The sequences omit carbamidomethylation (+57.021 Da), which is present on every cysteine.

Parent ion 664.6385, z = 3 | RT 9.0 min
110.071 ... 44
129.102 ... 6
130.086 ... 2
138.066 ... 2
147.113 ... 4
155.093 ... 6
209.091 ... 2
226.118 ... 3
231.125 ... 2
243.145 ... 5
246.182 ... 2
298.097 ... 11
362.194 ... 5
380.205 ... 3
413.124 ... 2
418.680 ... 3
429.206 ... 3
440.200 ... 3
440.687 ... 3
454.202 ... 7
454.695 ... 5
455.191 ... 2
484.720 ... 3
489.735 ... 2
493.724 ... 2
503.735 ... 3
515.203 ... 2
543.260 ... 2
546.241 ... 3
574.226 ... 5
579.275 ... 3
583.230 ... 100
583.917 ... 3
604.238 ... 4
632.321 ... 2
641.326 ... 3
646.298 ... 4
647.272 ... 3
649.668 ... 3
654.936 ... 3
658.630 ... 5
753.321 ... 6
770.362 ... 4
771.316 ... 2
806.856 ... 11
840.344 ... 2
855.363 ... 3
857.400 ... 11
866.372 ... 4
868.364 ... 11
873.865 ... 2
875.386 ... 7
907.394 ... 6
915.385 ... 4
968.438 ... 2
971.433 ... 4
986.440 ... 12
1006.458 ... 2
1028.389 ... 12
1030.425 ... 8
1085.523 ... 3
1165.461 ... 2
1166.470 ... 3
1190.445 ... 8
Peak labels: [(147.113, "y1 +K"), (246.182, "y2 +V"), (641.326, "y5 +EHE"), (770.362, "y6 +E"), (857.400, "y7 +S"), (429.206, "y7^2"), (986.440, "y8 +E"), (493.724, "y8^2"), (1085.523, "y9 +V"), (543.260, "y9^2"), (806.856, "y14^2"), (875.386, "y15^2 +H"), (243.145, "b2 +NK"), (380.205, "b3 +H"), (418.680, "b7^2"), (907.394, "b8 +A"), (454.202, "b8^2"), (1006.458, "b9 +V"), (503.735, "b9^2"), (873.865, "b15^2"), (129.102, "y1-18"), (130.086, "y1-17"), (968.438, "y8-18"), (484.720, "y8-18^2"), (866.372, "y15-18^2"), (226.118, "b2-17"), (362.194, "b3-18"), (658.630, "prec-18^3"), (110.071, "Imm-H")]
Putative IDs:
1. NKHPDEDAVESEEHEVK (confidence 0.99)
Modifications: none | Elemental formula: C82H126N24O34 | Error: +3.4 ppm | Bonds covered: 10 of 16 | Protein's organism: Mus musculus

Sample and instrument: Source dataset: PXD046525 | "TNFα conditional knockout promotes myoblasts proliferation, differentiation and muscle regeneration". The sample material stems from Mus musculus. The study asks how loss of TNFα in muscle affects myoblast differentiation and which proteins in the TNFα pathway change. Primary myoblasts from floxed control and TNFα conditional knockout mice were differentiated for 2 days, and their nuclear and cytoplasmic proteins were profiled separately. Conditions of this sample: material: primary myoblasts; genotype: floxed control (Tnf flox); time: 2 days differentiation; extract: nuclear protein fraction. Cleavage enzyme: trypsin. Which instrument and fragmentation? Orbitrap Exploris 480 and HCD.